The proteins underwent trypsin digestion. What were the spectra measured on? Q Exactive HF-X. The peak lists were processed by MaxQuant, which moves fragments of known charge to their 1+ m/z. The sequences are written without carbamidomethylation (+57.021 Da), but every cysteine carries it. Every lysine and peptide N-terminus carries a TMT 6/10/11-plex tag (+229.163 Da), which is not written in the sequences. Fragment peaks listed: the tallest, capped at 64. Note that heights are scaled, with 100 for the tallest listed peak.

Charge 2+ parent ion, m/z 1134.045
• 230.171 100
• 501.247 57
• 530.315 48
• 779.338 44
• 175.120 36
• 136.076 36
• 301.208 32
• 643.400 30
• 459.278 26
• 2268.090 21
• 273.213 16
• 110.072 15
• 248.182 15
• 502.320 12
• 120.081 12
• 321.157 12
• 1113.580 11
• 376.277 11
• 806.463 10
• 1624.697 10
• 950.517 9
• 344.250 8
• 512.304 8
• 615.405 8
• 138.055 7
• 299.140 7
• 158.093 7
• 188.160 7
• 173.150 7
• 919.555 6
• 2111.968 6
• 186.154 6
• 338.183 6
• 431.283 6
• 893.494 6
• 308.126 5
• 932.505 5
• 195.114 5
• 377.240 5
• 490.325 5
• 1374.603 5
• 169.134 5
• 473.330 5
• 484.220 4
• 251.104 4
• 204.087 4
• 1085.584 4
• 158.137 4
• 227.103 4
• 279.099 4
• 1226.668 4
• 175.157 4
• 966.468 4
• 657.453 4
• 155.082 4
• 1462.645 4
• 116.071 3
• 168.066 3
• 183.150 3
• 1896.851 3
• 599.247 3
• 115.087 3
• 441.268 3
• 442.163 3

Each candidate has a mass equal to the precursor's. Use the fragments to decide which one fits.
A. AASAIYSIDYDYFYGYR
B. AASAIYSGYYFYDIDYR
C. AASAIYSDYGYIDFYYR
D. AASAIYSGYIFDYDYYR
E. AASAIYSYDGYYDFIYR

D fits best.

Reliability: firm
Fragment ions:
F immonium	120.081
Y immonium	136.076
y1-NH3	158.093
y1	175.120
whole tag	230.171
int YS	251.104
a1	273.213
int DY	279.099
b1	301.208
int YSG	308.126
y2-NH3	321.157
y2	338.183
a2	344.250
a3	431.283
b3-H2O	441.268
int YDY	442.163
b3	459.278
y3-NH3	484.220
y3	501.247
a4	502.320
b4-H2O	512.304
b4	530.315
y4-NH3	599.247
a5	615.405
b5	643.400
y5	779.338
b6	806.463
b7	893.494
b8-H2O	932.505
b8	950.517
a9	1085.584
b9	1113.580
b10	1226.668
y10	1374.603
y12	1624.697